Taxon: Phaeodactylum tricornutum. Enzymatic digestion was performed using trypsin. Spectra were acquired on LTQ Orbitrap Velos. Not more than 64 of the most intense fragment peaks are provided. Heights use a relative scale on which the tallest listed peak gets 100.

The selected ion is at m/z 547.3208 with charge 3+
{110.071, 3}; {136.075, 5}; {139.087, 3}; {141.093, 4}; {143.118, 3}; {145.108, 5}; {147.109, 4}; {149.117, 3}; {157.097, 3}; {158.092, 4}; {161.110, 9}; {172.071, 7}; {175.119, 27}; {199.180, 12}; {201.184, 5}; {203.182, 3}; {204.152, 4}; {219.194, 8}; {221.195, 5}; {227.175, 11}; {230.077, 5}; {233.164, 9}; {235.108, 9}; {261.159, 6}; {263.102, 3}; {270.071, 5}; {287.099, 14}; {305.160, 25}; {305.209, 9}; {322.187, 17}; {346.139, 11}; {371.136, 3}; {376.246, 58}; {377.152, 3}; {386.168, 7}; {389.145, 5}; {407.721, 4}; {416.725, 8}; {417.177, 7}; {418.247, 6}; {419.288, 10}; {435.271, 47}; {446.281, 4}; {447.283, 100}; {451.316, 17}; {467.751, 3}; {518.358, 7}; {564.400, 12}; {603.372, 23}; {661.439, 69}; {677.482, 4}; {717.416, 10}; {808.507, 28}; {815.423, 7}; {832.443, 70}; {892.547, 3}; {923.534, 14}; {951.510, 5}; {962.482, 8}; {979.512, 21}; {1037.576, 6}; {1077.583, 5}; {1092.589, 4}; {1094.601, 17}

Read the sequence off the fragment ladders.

The precursor m/z of 547.3208 at charge 3+ translates to a neutral mass of 1638.941 Da.

y series (read from the C-terminus; start 19.018, water plus a proton):
y1 175.119: +156.101 = R
y2 322.187: +147.068 = F
y3 435.271: +113.084 = L/I
y5 661.439: +226.168 = a mass that would fit L/I + L/I
y6 808.507: +147.068 = F
y7 923.534: +115.027 = D
y8 1037.576: +114.042 = N
y9 1094.601: +57.025 = G
Intact peptide (MH+) less the final y ion: 545.35 = a mass that would fit L/I + Q, after taking off the terminal +304.21

b ions, from the N-terminus, starting at a proton (1.007):
b1 376.246: +375.239 = A with the terminal +304.21
b2 447.283: +71.037 = A
b(n) 603.372: +156.089 = a mass that would fit R, or G + V
b(n) 717.416: +114.044 = N
b(n) 832.443: +115.027 = D
b(n) 979.512: +147.069 = F
b(n) 1092.589: +113.077 = L/I

Between the cleavages of b 447.283 and y 1094.601, by the precursor mass: 99.07 = V
Between the cleavages of b 1092.589 and y 435.271, by the precursor mass: 113.10 = L/I

For the matched peptide, (+304.21)-AAVGNDFIIIFR, the calculated mass is 1638.940 Da. The mass differences alone cannot distinguish L from I.

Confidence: 99%
Labelled peaks:
m/z 157.10: internal VG
m/z 158.09: y1-NH3
m/z 172.07: internal GN
m/z 175.12: y1
m/z 199.18: internal II-CO
m/z 227.18: internal II
m/z 230.08: internal ND
m/z 233.16: internal FI-CO
m/z 235.11: internal DF-CO
m/z 261.16: internal FI
m/z 263.10: internal DF
m/z 287.10: internal GND
m/z 305.16: y2-NH3
m/z 322.19: y2
m/z 376.25: b1
m/z 386.17: internal VGND
m/z 418.25: y3-NH3
m/z 419.29: a2
m/z 435.27: y3
m/z 447.28: b2
m/z 518.36: a3
m/z 603.37: b4
m/z 661.44: y5
m/z 717.42: b5
m/z 808.51: y6
m/z 815.42: b6-NH3
m/z 832.44: b6
m/z 923.53: y7
m/z 962.48: b7-NH3
m/z 979.51: b7
m/z 1037.58: y8
m/z 1077.58: y9-NH3
m/z 1092.59: b8
m/z 1094.60: y9